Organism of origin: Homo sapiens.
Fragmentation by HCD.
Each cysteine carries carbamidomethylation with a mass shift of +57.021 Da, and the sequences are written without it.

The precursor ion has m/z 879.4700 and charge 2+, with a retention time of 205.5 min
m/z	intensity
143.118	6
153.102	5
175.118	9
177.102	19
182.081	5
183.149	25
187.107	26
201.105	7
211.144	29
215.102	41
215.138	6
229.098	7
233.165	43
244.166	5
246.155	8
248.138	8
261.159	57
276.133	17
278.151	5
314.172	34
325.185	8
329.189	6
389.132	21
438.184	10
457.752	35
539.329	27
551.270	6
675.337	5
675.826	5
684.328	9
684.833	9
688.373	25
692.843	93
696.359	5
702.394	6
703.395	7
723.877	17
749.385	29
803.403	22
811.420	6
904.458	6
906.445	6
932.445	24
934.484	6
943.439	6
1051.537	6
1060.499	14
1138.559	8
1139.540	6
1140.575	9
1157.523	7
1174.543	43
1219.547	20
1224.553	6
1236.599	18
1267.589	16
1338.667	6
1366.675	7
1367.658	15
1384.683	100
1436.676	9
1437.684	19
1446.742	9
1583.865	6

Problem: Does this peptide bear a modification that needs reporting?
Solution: No modification to report.

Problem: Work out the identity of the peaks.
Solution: y1 +R 175.118 | y2 +A 246.155 | y6 688.373 | y7 +D 803.403 | y8 +E 932.445 | y9 +Q 1060.499 | y10 +N 1174.543 | y12 +PL 1384.683 | y12++ 692.843 | y13++ +L 749.385 | b2 +FL 261.159 | y10-NH3 1157.523 | y12-H2O 1366.675 | y12-NH3 1367.658 | y12-NH3++ 684.328 | a2 233.165 | internal LP-CO 183.149 | internal LP 211.144 | internal PLN 325.185 | y12-NH3++ isotope 684.833

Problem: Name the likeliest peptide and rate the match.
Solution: FLLPLNQEDNTNLAR - very likely, 90%

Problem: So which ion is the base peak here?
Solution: The ion observed at m/z 1384.683 is y12. It represents the last 12 residues (PLNQEDNTNLAR), charge 1+.

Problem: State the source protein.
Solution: Protein arginine N-methyltransferase 5 (PRMT5, O14744), residues 122 to 136.

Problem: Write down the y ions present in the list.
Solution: y1, y2, y6, y7, y8, y9, y10, y12 and y13.